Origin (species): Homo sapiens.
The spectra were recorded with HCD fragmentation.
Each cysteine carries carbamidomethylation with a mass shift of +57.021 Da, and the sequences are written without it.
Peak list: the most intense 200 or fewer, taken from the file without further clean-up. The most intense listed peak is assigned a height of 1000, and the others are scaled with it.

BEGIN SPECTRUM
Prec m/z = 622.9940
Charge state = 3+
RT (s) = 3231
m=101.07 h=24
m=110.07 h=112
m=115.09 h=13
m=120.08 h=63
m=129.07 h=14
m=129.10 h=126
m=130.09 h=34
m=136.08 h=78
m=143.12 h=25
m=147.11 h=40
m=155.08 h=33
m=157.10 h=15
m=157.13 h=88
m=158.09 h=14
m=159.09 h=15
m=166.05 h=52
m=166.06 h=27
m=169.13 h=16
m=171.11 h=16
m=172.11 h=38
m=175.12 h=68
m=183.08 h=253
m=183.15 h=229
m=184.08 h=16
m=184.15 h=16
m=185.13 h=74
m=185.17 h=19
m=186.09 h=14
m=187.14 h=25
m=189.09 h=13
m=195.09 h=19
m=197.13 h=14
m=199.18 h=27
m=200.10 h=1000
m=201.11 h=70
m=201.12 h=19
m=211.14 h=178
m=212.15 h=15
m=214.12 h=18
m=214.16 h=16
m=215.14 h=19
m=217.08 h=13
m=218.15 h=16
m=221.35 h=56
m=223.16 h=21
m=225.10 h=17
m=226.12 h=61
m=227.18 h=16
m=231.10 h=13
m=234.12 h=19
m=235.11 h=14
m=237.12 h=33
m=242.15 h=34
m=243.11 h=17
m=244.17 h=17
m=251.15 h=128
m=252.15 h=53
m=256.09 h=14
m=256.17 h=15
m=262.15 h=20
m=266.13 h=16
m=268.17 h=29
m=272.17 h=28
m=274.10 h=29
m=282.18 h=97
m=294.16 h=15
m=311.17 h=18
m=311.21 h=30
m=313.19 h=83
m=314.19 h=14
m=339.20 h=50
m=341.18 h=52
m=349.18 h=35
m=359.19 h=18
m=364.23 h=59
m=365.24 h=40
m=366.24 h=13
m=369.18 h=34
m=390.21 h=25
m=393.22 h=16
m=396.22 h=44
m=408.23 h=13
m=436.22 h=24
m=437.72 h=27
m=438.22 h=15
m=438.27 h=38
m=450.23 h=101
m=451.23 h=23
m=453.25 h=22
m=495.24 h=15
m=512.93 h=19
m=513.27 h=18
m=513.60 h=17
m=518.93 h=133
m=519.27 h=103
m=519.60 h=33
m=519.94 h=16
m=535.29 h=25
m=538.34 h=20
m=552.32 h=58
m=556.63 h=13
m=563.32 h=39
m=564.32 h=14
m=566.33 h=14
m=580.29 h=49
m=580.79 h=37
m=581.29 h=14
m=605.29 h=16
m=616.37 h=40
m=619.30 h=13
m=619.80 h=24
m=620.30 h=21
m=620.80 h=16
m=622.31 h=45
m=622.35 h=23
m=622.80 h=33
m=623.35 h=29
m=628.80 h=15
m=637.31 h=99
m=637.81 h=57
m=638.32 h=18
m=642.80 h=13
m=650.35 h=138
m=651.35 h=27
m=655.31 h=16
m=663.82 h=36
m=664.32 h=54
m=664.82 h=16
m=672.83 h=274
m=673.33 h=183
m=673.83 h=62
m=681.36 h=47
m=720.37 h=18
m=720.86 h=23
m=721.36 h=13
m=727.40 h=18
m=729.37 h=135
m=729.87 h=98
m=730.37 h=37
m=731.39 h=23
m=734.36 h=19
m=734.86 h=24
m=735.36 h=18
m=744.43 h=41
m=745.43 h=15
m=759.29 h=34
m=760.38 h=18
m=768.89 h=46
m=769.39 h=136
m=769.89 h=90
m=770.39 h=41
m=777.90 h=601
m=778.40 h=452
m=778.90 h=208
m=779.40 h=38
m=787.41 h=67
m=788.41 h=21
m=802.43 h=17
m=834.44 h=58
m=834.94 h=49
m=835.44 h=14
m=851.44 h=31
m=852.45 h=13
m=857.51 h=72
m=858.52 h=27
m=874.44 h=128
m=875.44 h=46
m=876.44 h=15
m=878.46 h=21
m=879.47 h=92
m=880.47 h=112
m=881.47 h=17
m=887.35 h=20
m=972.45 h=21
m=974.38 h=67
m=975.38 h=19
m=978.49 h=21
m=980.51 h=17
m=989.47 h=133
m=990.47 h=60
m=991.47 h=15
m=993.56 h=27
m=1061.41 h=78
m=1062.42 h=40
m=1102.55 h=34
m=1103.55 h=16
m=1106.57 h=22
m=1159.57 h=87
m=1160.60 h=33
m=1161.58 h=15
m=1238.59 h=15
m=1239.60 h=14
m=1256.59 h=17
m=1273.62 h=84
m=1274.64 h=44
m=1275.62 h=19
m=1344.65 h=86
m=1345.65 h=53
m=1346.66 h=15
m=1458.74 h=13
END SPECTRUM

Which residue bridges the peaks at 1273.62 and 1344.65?
Gap 71.03: alanine (A), residue mass 71.04.

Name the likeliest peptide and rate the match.
1. AQIPLANGLDSHSITSSR, 0.99

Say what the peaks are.
101.07 [imm Q], 110.07 [imm H], 143.12 [internal GL-CO], 157.13 [internal LA-CO], 158.09 [y1-NH3], 171.11 [internal GL], 172.11 [a2], 175.12 [y1], 183.08 [b2-NH3], 183.15 [internal IP-CO], 184.08 [b2-NH3 iso1], 184.15 [internal IP-CO iso1], 185.13 [internal LA], 186.09 [internal AN], 187.14 [internal IT-CO], 189.09 [internal TS], 197.13 [internal IT-H2O], 200.10 [b2], 201.11 [b2 iso1], 201.12 [internal SI], 211.14 [internal IP], 212.15 [internal IP iso1], 214.16 [internal QI-CO], 215.14 [internal IT], 225.10 [internal SH], 242.15 [internal QI], 243.11 [internal ANG], 262.15 [y2], 282.18 [internal PLA], 313.19 [b3], 314.19 [b3 iso1], 339.20 [internal QIP], 349.18 [y3], 396.22 [internal PLAN], 437.72 [y8++], 438.22 [y8++ iso1], 450.23 [y4], 451.23 [y4 iso1], 453.25 [internal PLANG], 495.24 [y9++], 518.93 [y15+++], 519.27 [y15+++ iso1], 519.60 [y15+++ iso2], 519.94 [y15+++ iso3], 556.63 [y16+++], 563.32 [y5], 564.32 [y5 iso1], 566.33 [internal PLANGL], 580.29 [y11++], 580.79 [y11++ iso1], 581.29 [y11++ iso2], 628.80 [y12-NH3++], 637.31 [y12++], 637.81 [y12++ iso1], 638.32 [y12++ iso2], 650.35 [y6], 651.35 [y6 iso1], 663.82 [y13-H2O++], 664.32 [y13-NH3++], 664.82 [y13-NH3++ iso1], 672.83 [y13++], 673.33 [y13++ iso1], 673.83 [y13++ iso2], 720.37 [y14-H2O++], 720.86 [y14-NH3++], 721.36 [y14-NH3++ iso1], 729.37 [y14++], 729.87 [y14++ iso1], 730.37 [y14++ iso2], 768.89 [y15-H2O++], 777.90 [y15++], 778.40 [y15++ iso1], 778.90 [y15++ iso2], 779.40 [y15++ iso3], 787.41 [y7], 788.41 [y7 iso1], 834.44 [y16++], 834.94 [y16++ iso1], 835.44 [y16++ iso2], 874.44 [y8], 875.44 [y8 iso1], 876.44 [y8 iso2], 989.47 [y9], 990.47 [y9 iso1], 991.47 [y9 iso2], 1102.55 [y10], 1103.55 [y10 iso1], 1159.57 [y11], 1256.59 [y12-NH3], 1273.62 [y12], 1344.65 [y13], 1345.65 [y13 iso1], 1346.66 [y13 iso2]